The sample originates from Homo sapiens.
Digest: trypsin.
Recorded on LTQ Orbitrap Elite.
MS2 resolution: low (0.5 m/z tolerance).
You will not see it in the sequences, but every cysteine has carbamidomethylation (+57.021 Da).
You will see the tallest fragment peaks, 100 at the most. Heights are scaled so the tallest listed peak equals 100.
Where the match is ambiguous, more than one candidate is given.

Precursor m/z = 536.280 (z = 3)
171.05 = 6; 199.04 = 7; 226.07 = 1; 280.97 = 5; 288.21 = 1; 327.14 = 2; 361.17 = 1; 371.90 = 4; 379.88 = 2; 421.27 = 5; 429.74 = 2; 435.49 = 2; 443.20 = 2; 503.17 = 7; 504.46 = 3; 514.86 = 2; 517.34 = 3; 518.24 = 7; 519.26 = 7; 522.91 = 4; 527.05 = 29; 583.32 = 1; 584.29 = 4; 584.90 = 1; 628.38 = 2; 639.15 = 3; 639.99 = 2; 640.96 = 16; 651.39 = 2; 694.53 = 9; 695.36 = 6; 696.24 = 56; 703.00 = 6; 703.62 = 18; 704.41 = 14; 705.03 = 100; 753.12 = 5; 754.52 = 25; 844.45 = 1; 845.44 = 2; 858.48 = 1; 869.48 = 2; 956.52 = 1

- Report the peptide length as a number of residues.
  The peptide has 13 residues.

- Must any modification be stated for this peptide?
  Yes, modified as follows: a SILAC label on K13.

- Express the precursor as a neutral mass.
  Mass (neutral) 1605.818 Da, computed as (m/z − 1.00728) × 3.

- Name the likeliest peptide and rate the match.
  VVQLHEYSEELEK(+4)
Estimated probability: 99%
Competing matches: nothing close

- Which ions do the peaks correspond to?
  584.29 [y9++], 640.96 [y10++], 705.03 [y11++], 754.52 [y12++], 199.04 [b2], 327.14 [b3], 869.48 [b7], 435.49 [b7++], 956.52 [b8], 171.05 [a2], 696.24 [y11-H2O++ or y11-NH3++]